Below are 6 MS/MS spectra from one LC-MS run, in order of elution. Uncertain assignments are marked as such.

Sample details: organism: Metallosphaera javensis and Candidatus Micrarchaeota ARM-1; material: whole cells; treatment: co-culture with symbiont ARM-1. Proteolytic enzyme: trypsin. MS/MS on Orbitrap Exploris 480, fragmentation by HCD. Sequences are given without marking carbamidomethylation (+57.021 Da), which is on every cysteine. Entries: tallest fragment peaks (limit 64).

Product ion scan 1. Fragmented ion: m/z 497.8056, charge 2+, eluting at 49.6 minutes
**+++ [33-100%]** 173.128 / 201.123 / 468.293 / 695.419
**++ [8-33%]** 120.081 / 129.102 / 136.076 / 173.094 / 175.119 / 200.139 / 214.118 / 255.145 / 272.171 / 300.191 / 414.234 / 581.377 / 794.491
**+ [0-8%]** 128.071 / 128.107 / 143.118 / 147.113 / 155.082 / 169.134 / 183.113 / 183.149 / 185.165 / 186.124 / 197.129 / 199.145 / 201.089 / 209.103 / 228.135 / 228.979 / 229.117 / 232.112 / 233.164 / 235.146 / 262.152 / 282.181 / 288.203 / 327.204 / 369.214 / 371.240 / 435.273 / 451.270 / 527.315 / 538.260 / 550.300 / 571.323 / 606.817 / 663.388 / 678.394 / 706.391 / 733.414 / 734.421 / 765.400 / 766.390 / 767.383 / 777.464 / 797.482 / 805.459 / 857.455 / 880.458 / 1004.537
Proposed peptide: SLVNIPVPR 99%
Modifications: none
Observed mass: 993.597 Da
Order taken from the database: S1-L2
Labelled peaks: y1 175.119, y2 272.171, y3 371.240, y4 468.293, y5 581.377, y6 695.419, y7 794.491, b2 201.123, b3 300.191, b4 414.234, b5 527.315, y2-NH3 255.145, y4-NH3 451.270, y6-NH3 678.394, y7-NH3 777.464, b2-H2O 183.113, b3-H2O 282.181, a2 173.128, internal PV-CO 169.134, internal VN-CO 186.124, internal PV 197.129, internal NI-CO 200.139, internal VN 214.118, internal NI 228.135, internal LVN 327.204

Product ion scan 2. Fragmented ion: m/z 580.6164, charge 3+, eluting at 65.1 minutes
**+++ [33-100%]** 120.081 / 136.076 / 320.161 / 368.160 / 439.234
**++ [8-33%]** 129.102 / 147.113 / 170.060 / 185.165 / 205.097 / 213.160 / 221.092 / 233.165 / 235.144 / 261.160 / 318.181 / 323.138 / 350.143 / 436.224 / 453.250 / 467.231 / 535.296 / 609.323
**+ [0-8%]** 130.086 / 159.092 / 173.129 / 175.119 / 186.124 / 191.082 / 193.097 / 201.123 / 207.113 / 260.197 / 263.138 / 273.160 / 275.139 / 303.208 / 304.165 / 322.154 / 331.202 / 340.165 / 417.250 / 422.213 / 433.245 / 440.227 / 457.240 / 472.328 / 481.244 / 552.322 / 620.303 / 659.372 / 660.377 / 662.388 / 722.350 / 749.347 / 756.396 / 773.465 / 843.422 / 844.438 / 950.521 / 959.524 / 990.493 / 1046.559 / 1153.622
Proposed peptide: KDVNYEFSFSDFLK via the M+1 peak 99%
Modifications: none
Observed mass: 1738.827 Da (M+1 peak)
Order taken from the database: K1-N4, S10-F12
Labelled peaks: y1 147.113, y2 260.197, y5 609.323, y6 756.396, y7 843.422, y7++ 422.213, y8 990.493, b4 457.240, b5 620.303, b6 749.347, y1-H2O 129.102, y1-NH3 130.086, b4-H2O 439.234, immonium F 120.081, immonium Y 136.076

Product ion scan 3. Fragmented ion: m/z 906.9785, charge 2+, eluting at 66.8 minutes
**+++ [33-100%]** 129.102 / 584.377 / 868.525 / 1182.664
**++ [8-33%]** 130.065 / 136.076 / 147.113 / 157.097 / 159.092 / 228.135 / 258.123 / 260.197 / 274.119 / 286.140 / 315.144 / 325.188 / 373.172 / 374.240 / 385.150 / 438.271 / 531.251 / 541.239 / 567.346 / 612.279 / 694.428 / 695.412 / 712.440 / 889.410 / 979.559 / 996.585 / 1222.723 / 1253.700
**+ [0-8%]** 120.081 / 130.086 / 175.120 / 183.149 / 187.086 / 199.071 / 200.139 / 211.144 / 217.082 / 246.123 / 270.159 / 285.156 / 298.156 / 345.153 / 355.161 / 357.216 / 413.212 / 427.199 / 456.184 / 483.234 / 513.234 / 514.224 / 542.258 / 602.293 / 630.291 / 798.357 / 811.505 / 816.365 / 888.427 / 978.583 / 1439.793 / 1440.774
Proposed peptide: GVESWAWQGVQPINLK via the M+1 peak 99%
Modifications: none
Observed mass: 1811.942 Da (M+1 peak)
Order taken from the database: G1-V2, P12-I13
Labelled peaks: y1 147.113, y2 260.197, y3 374.240, y5 584.377, y6 712.440, y7 811.505, y8 868.525, y9 996.585, y10 1182.664, y11 1253.700, y12 1439.793, b2 157.097, b3 286.140, b4 373.172, b6 630.291, b7 816.365, y1-NH3 130.086, y3-NH3 357.216, y5-NH3 567.346, y6-NH3 695.412, y9-NH3 979.559, b4-H2O 355.161, b5-H2O 541.239, b6-H2O 612.279, b7-H2O 798.357, a2 129.102, a6 602.293, internal PI-CO 183.149, internal ES-H2O 199.071, internal VQ-CO 200.139, internal PI 211.144, internal ES 217.082, internal VQ 228.135, internal SW-CO 246.123, internal WA 258.123, internal SW 274.119, internal QGV 285.156, internal WQ 315.144, internal VQP 325.188, internal QGVQ 413.212, internal VQPI 438.271, immonium W 159.092

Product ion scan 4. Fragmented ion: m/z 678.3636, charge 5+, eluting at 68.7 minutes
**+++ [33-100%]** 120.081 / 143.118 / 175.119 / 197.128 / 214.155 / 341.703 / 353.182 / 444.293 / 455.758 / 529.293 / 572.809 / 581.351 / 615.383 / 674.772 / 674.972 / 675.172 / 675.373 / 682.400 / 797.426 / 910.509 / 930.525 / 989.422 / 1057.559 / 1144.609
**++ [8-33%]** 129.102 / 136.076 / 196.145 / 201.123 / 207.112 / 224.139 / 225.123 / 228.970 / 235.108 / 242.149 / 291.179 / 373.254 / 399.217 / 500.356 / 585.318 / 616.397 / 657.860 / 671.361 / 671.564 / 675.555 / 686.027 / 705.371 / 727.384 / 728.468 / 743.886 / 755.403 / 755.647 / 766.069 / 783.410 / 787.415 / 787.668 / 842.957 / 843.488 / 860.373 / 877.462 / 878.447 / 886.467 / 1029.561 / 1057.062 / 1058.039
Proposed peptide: QLQLEAAK(me)NIYK(me)DASSLGDGLSFLDTHAVVR 10% or QLQLEAAKNIYK(me)D(me)ASSLGDGLSFLDTHAVVR 10% or QLQLEAAK(me)NIYKD(me)ASSLGDGLSFLDTHAVVR 5% or something else 75%
Observed mass: 3386.782 Da
Labelled peaks (top candidate): y1 175.119, y3 373.254, y4 444.293, y5 581.351, y5++ 291.179, y6 682.400, y6++ 341.703, y7 797.426, y7++ 399.217, y8 910.509, y8++ 455.758, y9++ 529.293, y10 1144.609, y10++ 572.809, y12++ 657.860, y14++ 743.886, b2 242.149, y17-H2O++ 878.447, b2-H2O 224.139, b2-NH3 225.123, b3-NH3 353.182, b16-NH3++ 886.467, a2 214.155, internal SL 201.123, internal SF-CO 207.112, internal SF 235.108, immonium F 120.081, immonium Y 136.076

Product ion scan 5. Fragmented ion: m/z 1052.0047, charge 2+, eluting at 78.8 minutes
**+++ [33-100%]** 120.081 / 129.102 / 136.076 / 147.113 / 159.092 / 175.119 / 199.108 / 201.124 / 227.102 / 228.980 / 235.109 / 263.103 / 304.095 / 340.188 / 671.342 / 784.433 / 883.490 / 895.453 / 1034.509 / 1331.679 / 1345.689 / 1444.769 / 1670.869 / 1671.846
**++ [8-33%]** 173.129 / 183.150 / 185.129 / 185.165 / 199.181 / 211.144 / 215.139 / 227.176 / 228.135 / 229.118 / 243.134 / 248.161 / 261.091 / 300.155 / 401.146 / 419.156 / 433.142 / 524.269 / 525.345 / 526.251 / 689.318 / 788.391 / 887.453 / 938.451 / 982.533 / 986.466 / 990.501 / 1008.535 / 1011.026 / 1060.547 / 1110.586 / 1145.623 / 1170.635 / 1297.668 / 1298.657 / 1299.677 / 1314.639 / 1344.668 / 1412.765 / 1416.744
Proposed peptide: GDMEPEIGEYVVIFFE(me)SK 45% or GDMEPEIGEYVVIFFESK(me) 20% or something else 35%
Observed mass: 2101.995 Da
Labelled peaks (top candidate): y1 147.113, y4 524.269, y5 671.342, y6 784.433, y7 883.490, y9 1145.623, y11 1331.679, y12 1444.769, y14 1670.869, b3 304.095, b4 433.142, y1-H2O 129.102, y11-NH3 1314.639, internal EIG 300.155, internal PEI 340.188, internal PEIGE 526.251, immonium F 120.081, immonium Y 136.076

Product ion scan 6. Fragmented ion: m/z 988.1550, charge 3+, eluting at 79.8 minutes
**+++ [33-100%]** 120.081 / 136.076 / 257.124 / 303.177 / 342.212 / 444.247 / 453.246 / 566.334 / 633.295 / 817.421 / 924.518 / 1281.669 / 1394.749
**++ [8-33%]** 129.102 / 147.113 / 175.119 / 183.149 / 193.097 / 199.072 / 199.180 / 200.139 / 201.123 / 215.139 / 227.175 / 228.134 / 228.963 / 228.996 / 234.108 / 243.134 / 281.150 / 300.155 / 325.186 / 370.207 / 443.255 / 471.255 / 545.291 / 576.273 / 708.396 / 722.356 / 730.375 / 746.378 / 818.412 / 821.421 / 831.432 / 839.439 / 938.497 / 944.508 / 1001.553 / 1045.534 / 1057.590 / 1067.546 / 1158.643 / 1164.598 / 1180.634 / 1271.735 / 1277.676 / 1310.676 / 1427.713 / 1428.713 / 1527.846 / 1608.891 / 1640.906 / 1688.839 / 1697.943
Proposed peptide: LIYPAMQVSDIFYM(ox)DLDIALGGTDQR via the M+1 peak 65% or LIYPAM(ox)QVSDIFYMDLDIALGGTDQR via the M+1 peak 15% or LIYPAMQ(deam)VSDIFYM(ox)DLDIALGGTDQR 5%
Observed mass: 2961.443 Da (M+1 peak)
Labelled peaks (top candidate): y1 175.119, y2 303.177, y5 576.273, y6 633.295, y7 746.378, y10 1045.534, b2 227.175, b7 817.421, a2 199.180, internal LGG 228.134, internal DIA 300.155, immonium F 120.081, immonium Y 136.076